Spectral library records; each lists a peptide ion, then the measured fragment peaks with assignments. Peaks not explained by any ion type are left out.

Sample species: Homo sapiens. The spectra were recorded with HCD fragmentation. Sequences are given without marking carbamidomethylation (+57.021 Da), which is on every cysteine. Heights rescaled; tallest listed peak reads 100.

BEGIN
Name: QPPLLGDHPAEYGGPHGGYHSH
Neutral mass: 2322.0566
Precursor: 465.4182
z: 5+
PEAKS
208.107/100 [b2-H2O+] 209.091/89 [b2-NH3+] 225.098/49 [y2-H2O+]
243.108/60 [y2+] 305.160/48 [b3-H2O+] 306.144/22 [b3-NH3+]
397.669/21 [y7++] 418.243/83 [b4-H2O+] 503.217/62 [y10++]
534.902/14 [y15+++] 569.288/27 [b11-H2O++] 575.744/15 [y11-H2O++]
584.750/47 [y11++] 592.246/85 [y17+++] 629.942/54 [y18+++]
640.263/15 [y12-H2O++] 640.767/18 [y12-H2O++ 13C] 649.269/15 [y12++]
649.772/19 [y12++ 13C] 657.270/38 [y6+] 667.637/21 [y19+++]
684.795/16 [y13++] 724.306/29 [y14-H2O++] 794.331/13 [y7+]
1005.427/16 [y10+]
END
How sure: 99%

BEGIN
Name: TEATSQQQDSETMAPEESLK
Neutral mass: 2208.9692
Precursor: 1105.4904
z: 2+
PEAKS
173.092/1 [internal-AT] 203.102/2 [a2+] 216.096/1 [internal-SQ]
231.097/10 [b2+] 257.124/2 [internal-QQ] 260.196/1 [y2+]
302.133/9 [b3+] 344.155/2 [internal-SQQ] 347.227/9 [y3+]
356.144/5 [internal-PEE] 385.170/3 [b4-H2O+] 403.181/5 [b4+]
443.175/3 [internal-PEES] 445.201/3 [internal-TSQQ] 472.205/8 [b5-H2O+]
476.271/6 [y4+] 556.255/3 [internal-PEESL] 600.264/6 [b6-H2O+]
605.316/2 [y5+] 684.354/2 [y6-H2O+] 702.364/100 [y6+]
746.323/3 [b7+] 773.401/36 [y7+] 852.378/2 [y15-NH3++]
856.371/2 [b8-H2O+] 904.442/12 [y8+] 989.418/2 [b9+]
990.424/2 [b9+ 13C] 1005.485/17 [y9+] 1134.524/6 [y10+]
1221.552/11 [y11+] 1222.562/12 [y11+ 13C] 1336.579/18 [y12+]
1447.619/7 [y13-NH3+] 1464.641/11 [y13+] 1491.589/2 [b14-NH3+]
1575.693/7 [y14-NH3+] 1592.691/9 [y14+] 1807.797/2 [y16+]
END
How sure: 99%

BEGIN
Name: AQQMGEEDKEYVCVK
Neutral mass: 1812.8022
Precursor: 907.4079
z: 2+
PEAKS
129.102/33 [y1-H2O+] 130.086/10 [y1-NH3+] 133.043/9 [Imm-C(cam)]
136.075/11 [Imm-Y] 147.112/17 [y1+] 183.076/29 [b2-NH3+]
200.102/97 [b2+] 232.110/12 [internal-QM-CO] 246.180/43 [y2+]
260.106/25 [internal-QM] 311.136/9 [b3-NH3+] 328.161/100 [b3+]
406.211/92 [y3+] 459.198/12 [b4+] 505.278/16 [y4+]
668.339/34 [y5+] 798.854/13 [y13-H2O++] 799.350/59 [y13-NH3++]
807.857/9 [y13++] 808.352/11 [y13++ 13C] 863.373/13 [y14-NH3++]
898.404/12 [p-H2O++] 898.893/32 [p-NH3++] 925.472/26 [y7+]
1040.503/30 [y8+] 1146.482/11 [b10+] 1169.552/13 [y9+]
1298.593/10 [y10+] 1355.615/72 [y11+] 1408.606/13 [b12+]
1486.652/74 [y12+]
END
How sure: 99%

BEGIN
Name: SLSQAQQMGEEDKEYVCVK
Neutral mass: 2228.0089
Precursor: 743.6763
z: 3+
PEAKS
173.128/100 [a2+] 201.123/37 [b2+] 246.181/5 [y2+]
287.135/13 [internal-SQA] 288.154/5 [b3+] 328.159/9 [internal-QAQ]
406.209/22 [y3+] 487.253/4 [b5+] 505.282/5 [y4+]
678.310/16 [y11++] 725.358/5 [b7-H2O+] 734.827/19 [y12-H2O++]
797.385/11 [y6+] 798.851/4 [y13-H2O++] 799.350/16 [y13-NH3++]
807.858/11 [y13++] 862.893/4 [y14-H2O++] 863.378/31 [y14-NH3++]
871.885/14 [y14++] 907.406/54 [y15++] 925.485/4 [y7+]
962.925/12 [y16-NH3++] 971.437/8 [y16++] 971.943/13 [y16++ 13C]
1006.445/10 [y17-NH3++] 1014.955/34 [y17++] 1169.549/15 [y9+]
1338.582/5 [y11-NH3+] 1355.622/19 [y11+] 1486.653/11 [y12+]
1597.695/4 [y13-NH3+]
END
How sure: 99%

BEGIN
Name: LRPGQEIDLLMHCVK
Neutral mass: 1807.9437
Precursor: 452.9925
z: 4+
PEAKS
129.102/13 [y1-H2O+] 130.086/8 [y1-NH3+] 147.112/16 [y1+]
155.081/6 [internal-PG] 201.123/37 [internal-ID-CO] 229.118/28 [internal-ID]
246.181/7 [y2+] 253.165/100 [b2-NH3+] 269.106/6 [internal-MH]
270.191/42 [b2+] 272.139/4 [y4++] 276.665/11 [b5++]
283.139/16 [internal-PGQ] 298.097/17 [internal-HC] 311.180/3 [internal-RPG]
332.673/3 [b6-NH3++] 337.658/8 [y5++] 341.186/8 [b6++]
342.202/13 [internal-IDL] 394.199/18 [y6++] 397.164/6 [internal-HCV]
406.209/25 [y3+] 412.182/9 [internal-PGQE] 424.266/20 [b4+]
429.134/13 [internal-MHC] 439.243/3 [internal-RPGQ] 450.741/15 [y7++]
508.255/30 [y8++] 513.924/2 [y13+++] 524.329/8 [a5+]
528.205/3 [internal-MHCV] 542.223/3 [internal-LMHC] 543.270/43 [y4+]
552.323/31 [b5+] 554.949/2 [b14+++] 564.800/9 [y9++]
620.318/3 [y10-H2O++] 629.320/6 [y10++] 653.370/15 [a6+]
664.334/10 [b6-NH3+] 674.309/53 [y5+] 681.367/36 [b6+]
787.391/34 [y6+] 892.447/3 [b8-NH3+] 900.476/8 [y7+]
909.476/3 [b8+] 1015.503/15 [y8+]
END
How sure: 99%